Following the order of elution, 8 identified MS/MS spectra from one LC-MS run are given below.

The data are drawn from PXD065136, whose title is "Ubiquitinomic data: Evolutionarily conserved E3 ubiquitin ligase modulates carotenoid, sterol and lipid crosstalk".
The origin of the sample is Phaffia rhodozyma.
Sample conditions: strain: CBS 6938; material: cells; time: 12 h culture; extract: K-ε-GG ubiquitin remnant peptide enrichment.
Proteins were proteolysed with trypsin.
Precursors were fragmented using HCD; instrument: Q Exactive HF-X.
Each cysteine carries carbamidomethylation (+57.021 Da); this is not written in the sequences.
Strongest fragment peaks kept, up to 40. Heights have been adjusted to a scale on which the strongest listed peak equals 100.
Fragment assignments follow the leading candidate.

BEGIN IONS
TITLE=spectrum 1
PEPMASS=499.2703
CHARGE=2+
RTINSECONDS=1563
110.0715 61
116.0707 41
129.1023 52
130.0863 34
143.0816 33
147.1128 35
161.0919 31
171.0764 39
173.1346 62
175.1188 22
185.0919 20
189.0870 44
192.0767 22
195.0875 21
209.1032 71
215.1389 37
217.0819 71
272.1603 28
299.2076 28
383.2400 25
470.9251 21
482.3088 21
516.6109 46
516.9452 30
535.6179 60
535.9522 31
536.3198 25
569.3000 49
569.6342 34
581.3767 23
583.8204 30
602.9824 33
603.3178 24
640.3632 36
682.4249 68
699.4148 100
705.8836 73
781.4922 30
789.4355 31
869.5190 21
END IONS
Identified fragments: y1 (147.1128) | y7 (789.4355) | b2 (209.1032) | y1-H2O (129.1023) | y1-NH3 (130.0863) | immonium H (110.0715)
Plausible peptides: {"AHTEADLLK": 0.90}
Monoisotopic mass: 996.5240 Da
Precursor neutral mass: 996.526 Da
Order not fixed by the main ion series: A1-H2, T3-L8
Probable second peptide in the scan: TDVTVVHVK/2 at m/z 499.29, with b2 (217.0819) | y3 (383.2400) | y4 (482.3088) | y5 (581.3767) | y6 (682.4249) | y7 (781.4922)

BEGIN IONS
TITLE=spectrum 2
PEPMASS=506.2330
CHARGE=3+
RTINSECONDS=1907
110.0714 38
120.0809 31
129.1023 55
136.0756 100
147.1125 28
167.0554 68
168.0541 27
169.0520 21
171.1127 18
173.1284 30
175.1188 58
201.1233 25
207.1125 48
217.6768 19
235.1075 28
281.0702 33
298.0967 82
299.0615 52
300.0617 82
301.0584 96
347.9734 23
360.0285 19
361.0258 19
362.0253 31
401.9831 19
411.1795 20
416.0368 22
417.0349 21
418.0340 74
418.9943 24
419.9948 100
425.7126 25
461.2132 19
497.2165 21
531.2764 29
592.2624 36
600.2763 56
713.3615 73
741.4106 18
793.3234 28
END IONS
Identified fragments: y1 (175.1188) | y6 (793.3234) | y7++ (461.2132) | y9++ (592.2624) | b2 (235.1075) | a2 (207.1125) | immonium F (120.0809) | immonium Y (136.0756)
Plausible peptides: {"YAVFDKDSQQCR": 0.90}
Monoisotopic mass: 1515.6776 Da
Precursor neutral mass: 1515.677 Da
Order not fixed by the main ion series: Y1-A2, F4-D5, D7-C11

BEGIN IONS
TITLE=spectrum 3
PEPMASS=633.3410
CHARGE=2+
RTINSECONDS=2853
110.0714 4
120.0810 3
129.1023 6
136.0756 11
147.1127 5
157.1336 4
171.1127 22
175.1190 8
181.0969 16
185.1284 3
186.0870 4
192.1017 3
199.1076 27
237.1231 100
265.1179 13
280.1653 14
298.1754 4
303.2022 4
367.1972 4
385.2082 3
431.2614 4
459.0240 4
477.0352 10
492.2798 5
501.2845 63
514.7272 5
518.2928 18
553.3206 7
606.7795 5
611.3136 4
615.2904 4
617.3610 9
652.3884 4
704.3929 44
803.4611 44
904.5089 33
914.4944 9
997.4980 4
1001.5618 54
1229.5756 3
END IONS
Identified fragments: y1 (147.1127) | y3 (303.2022) | y4 (431.2614) | y5 (518.2928) | y6 (617.3610) | y7 (704.3929) | y8 (803.4611) | y9 (904.5089) | y10 (1001.5618) | y10++ (501.2845) | b2 (265.1179) | y1-H2O (129.1023) | y10-H2O++ (492.2798) | a2 (237.1231) | PT-CO internal (171.1127) | PT-H2O internal (181.0969) | QG internal (186.0870) | PT internal (199.1076) | PTV-H2O internal (280.1653) | PTV internal (298.1754) | PTVS internal (385.2082) | immonium Y (136.0756)
Plausible peptides: {"TYPTVSVSQGVK": 0.99}
Monoisotopic mass: 1264.6663 Da
Precursor neutral mass: 1264.667 Da
Order not fixed by the main ion series: T1-Y2, G10-V11

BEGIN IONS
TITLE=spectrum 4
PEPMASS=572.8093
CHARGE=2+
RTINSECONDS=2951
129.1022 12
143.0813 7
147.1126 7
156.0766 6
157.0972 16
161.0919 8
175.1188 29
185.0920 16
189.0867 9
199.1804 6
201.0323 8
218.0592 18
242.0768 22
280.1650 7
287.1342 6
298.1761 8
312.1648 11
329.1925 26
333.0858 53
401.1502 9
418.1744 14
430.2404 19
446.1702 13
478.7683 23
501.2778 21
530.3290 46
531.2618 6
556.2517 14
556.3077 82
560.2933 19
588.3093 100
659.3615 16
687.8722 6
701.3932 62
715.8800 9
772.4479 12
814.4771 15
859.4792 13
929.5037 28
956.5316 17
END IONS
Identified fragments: y1 (175.1188) | y4 (560.2933) | y5 (659.3615) | y6 (772.4479) | y7 (859.4792) | y7++ (430.2404) | y8 (956.5316) | y8++ (478.7683) | b2 (189.0867) | a2 (161.0919) | PSL-H2O internal (280.1650) | PSL internal (298.1761)
Plausible peptides: {"STPSLVTFHR": 0.99}
Monoisotopic mass: 1143.6037 Da
Precursor neutral mass: 1143.604 Da
Order not fixed by the main ion series: S1-T2, T7-H9
Probable second peptide in the scan: GCDLLSATPGR/2 at m/z 573.78, with b2 (218.0592) | y3 (329.1925) | b3 (333.0858) | b4 (446.1702) | y5 (501.2778) | y6 (588.3093) | y7 (701.3932) | y8 (814.4771) | y9 (929.5037)

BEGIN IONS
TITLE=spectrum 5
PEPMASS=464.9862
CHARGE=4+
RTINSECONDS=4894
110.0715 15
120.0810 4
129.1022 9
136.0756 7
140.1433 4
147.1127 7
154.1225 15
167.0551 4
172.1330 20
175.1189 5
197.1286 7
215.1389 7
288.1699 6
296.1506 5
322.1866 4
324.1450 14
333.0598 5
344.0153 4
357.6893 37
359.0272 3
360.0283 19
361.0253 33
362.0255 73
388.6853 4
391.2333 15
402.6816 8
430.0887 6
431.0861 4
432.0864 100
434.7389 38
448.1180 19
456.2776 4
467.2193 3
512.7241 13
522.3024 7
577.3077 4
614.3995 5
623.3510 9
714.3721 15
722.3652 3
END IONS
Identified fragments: y1 (175.1189) | y2 (322.1866) | y4 (522.3024) | y5 (623.3510) | b7++ (402.6816) | b9++ (512.7241) | immonium H (110.0715) | immonium F (120.0810) | immonium Y (136.0756)
Plausible peptides: {"HNIHAACYGPLTSLFR": 0.90}
Monoisotopic mass: 1855.9152 Da
Precursor neutral mass: 1855.916 Da
Order not fixed by the main ion series: H1-C7, Y8-G9, P10-L11, S13-L14

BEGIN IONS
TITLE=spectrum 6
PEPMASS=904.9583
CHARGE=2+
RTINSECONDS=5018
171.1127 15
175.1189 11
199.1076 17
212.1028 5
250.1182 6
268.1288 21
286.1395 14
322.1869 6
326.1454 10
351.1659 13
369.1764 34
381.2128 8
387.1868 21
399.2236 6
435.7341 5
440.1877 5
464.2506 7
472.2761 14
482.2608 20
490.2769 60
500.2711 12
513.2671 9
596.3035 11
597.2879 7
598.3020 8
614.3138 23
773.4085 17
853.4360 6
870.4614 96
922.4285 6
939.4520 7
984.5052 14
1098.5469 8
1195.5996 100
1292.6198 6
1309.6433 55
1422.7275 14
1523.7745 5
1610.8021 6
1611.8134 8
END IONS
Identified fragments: y1 (175.1189) | y2 (322.1869) | y4 (490.2769) | y6 (773.4085) | y7 (870.4614) | y8 (984.5052) | y9 (1098.5469) | y10 (1195.5996) | y10++ (598.3020) | y11 (1309.6433) | y12 (1422.7275) | y13 (1523.7745) | y14 (1610.8021) | b2 (199.1076) | b3 (286.1395) | b4 (387.1868) | b5 (500.2711) | b6 (614.3138) | b9 (939.4520) | y7-NH3 (853.4360) | y11-NH3 (1292.6198) | b3-H2O (268.1288) | b4-H2O (369.1764) | b5-H2O (482.2608) | b6-H2O (596.3035) | b6-NH3 (597.2879) | b9-NH3 (922.4285) | a2 (171.1127) | a5 (472.2761) | NP internal (212.1028) | NPN internal (326.1454) | PSTI internal (399.2236) | NPNN internal (440.1877) | PSTIN internal (513.2671) | y14 iso1 (1611.8134)
Plausible peptides: {"TPSTINPNNPPWPAFR": 0.99}
Monoisotopic mass: 1807.9006 Da
Precursor neutral mass: 1807.902 Da
Order not fixed by the main ion series: T1-P2, P11-W12, P13-A14

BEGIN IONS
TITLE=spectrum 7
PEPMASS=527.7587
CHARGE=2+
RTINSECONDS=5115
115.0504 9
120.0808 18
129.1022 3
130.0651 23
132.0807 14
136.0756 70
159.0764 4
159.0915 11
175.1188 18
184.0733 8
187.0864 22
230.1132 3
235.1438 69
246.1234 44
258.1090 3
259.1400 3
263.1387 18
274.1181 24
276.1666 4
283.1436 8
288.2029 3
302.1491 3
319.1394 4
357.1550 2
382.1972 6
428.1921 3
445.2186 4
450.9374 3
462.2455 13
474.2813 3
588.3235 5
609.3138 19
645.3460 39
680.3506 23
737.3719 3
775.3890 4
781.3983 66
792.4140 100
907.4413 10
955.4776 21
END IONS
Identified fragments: y1 (175.1188) | y2 (276.1666) | y3 (462.2455) | y4 (609.3138) | y5 (680.3506) | y6 (781.3983) | b2 (274.1181) | y2-NH3 (259.1400) | y3-NH3 (445.2186) | y6-H2O++ (382.1972) | b3-H2O (357.1550) | b4-H2O (428.1921) | a2 (246.1234) | immonium F (120.0808) | immonium W (159.0915)
Plausible peptides: {"SWTAFWTR": 0.99}
Monoisotopic mass: 1053.5032 Da
Precursor neutral mass: 1053.503 Da
Order not fixed by the main ion series: S1-W2
Probable second peptide in the scan: VYFGNWLR/2 at m/z 527.78, with b2 (263.1387) | y2 (288.2029) | y3 (474.2813) | y4 (588.3235) | y5 (645.3460) | y6 (792.4140) | y7 (955.4776)

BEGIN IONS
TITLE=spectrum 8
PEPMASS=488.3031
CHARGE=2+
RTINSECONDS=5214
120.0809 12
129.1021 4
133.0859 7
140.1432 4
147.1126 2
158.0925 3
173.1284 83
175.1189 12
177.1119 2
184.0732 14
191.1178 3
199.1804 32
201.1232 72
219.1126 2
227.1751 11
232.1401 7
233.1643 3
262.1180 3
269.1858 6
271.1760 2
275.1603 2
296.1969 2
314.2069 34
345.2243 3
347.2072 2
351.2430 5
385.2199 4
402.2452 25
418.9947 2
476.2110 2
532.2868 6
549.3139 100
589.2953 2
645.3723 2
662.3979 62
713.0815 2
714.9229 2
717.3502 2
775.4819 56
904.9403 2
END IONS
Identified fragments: y1 (175.1189) | y3 (345.2243) | y4 (402.2452) | y5 (549.3139) | y5++ (275.1603) | y6 (662.3979) | y7 (775.4819) | b2 (201.1232) | b3 (314.2069) | y1-NH3 (158.0925) | y2-NH3 (271.1760) | y4-NH3 (385.2199) | y5-NH3 (532.2868) | y6-NH3 (645.3723) | b3-H2O (296.1969) | a2 (173.1284) | LL-CO internal (199.1804) | LL internal (227.1751) | FGG internal (262.1180) | immonium F (120.0809)
Plausible peptides: {"SLLIFGGLR": 0.99}
Monoisotopic mass: 974.5913 Da
Precursor neutral mass: 974.592 Da
Order not fixed by the main ion series: S1-L2, G7-L8